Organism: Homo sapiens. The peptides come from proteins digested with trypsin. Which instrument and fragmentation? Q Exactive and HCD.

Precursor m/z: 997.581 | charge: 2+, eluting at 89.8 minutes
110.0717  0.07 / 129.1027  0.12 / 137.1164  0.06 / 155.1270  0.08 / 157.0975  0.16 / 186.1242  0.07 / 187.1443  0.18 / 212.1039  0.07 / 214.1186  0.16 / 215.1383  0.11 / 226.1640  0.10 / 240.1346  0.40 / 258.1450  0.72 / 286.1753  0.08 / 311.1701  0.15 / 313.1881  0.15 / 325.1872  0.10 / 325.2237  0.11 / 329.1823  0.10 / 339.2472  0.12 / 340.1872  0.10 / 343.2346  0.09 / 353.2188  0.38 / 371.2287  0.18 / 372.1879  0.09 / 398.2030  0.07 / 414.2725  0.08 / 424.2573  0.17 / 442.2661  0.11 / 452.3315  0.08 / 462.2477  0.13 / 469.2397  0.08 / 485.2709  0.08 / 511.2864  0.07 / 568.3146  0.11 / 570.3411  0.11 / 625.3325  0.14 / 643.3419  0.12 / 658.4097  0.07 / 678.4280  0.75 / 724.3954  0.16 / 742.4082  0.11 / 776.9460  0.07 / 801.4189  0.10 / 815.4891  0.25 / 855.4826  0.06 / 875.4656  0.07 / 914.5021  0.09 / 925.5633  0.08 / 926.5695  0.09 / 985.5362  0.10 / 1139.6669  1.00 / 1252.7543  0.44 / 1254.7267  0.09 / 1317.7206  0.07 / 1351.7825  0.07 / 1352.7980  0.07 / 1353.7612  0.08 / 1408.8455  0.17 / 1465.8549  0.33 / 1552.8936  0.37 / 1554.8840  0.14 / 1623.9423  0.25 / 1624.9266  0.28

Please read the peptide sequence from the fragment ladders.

Since the precursor at m/z 997.581 has charge 2+, its neutral mass is 1993.147 Da.

Start at 19.018 (water plus a proton) and follow the y series from the C-terminus:
y1 155.1270: +136.1092 = K(+8.01)
y2 226.1640: +71.0370 = A
y3 339.2472: +113.0832 = L/I
y4 452.3315: +113.0843 = L/I
y6 678.4280: +226.0965 = a gap that may be E + P (this step gives no order)
y7 815.4891: +137.0611 = H
y(n) 1139.6669: +324.1778 = residues left unassigned
y(n) 1252.7543: +113.0874 = L/I
y(n) 1408.8455: +156.0912 = a gap that may be R, or G + V (this step gives no order)
y(n) 1465.8549: +57.0094 = G
y(n) 1552.8936: +87.0387 = S
y(n) 1623.9423: +71.0487 = A
From the final y ion to the full peptide (MH+): 370.21 = residues left unassigned

b series, read from the N-terminus, starting from a proton (1.007):
b(n) 157.0975: +156.0902 = a gap that may be R, or G + V (this step gives no order)
b(n) 258.1450: +101.0475 = T
b(n) 371.2287: +113.0837 = L/I
b(n) 442.2661: +71.0374 = A
b(n) 643.3419: +201.0758 = a gap that may be N + S (this step gives no order)
b(n) 742.4082: +99.0663 = V
b(n) 855.4826: +113.0744 = L/I

Joining the ladders at b 643.3419 and y 1408.8455: 57.03 = G

From these steps alone: [156.0902 Da]TLASGGVL[324.1778 Da]H[226.0965 Da]LLAK[+8.0142]. Mass does not tell L from I, so L stands for either.

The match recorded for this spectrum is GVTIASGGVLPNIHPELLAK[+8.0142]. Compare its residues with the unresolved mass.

156.0902: GV, 156.090 by calculation
324.1778: PNI, 324.180 by calculation
226.0965: PE, 226.095 by calculation
The peptide's calculated mass is 1993.145 Da.

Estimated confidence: near certain
Labelled peaks:
110.0717 → Imm-H
129.1027 → a2
137.1164 → y1-H2O
155.1270 → y1
157.0975 → b2
187.1443 → internal TI-CO
212.1039 → internal PN
214.1186 → internal GGV
215.1383 → internal TI
226.1640 → y2
240.1346 → b3-H2O
258.1450 → b3
286.1753 → internal TIA
325.1872 → internal LPN
329.1823 → internal IASG
339.2472 → y3
340.1872 → internal PEL
343.2346 → a4
353.2188 → b4-H2O
371.2287 → b4
414.2725 → a5
424.2573 → b5-H2O
442.2661 → b5
452.3315 → y4
462.2477 → internal PNIH
511.2864 → b6-H2O
568.3146 → b7-H2O
570.3411 → y10(2+)
625.3325 → b8-H2O
643.3419 → b8
678.4280 → y6
724.3954 → b9-H2O
742.4082 → b9
776.9460 → y15(2+)
815.4891 → y7
855.4826 → b10
1139.6669 → y10
1252.7543 → y11
1408.8455 → y13
1465.8549 → y14
1552.8936 → y15
1623.9423 → y16